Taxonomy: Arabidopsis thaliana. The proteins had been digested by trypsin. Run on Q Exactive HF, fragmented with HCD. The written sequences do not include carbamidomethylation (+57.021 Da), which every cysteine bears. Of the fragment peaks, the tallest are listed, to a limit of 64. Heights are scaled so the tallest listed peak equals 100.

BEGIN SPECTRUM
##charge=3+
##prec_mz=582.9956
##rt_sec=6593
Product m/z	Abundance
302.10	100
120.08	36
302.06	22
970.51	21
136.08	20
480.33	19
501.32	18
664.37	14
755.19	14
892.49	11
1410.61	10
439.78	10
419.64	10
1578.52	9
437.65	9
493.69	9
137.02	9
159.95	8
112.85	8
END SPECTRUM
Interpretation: RIPIPMFDLYGVGLR [0.90]
PTMs: none
Formula: C82H131N21O19S
Explained intensity: 39%
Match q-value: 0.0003
Precursor neutral mass: 1745.965 Da
Fragment assignments: 501.32: y5 | 664.37: y6 | 892.49: y8 | 480.33: b4 | 970.51: b8 | 120.08: imm(F) | 136.08: imm(Y)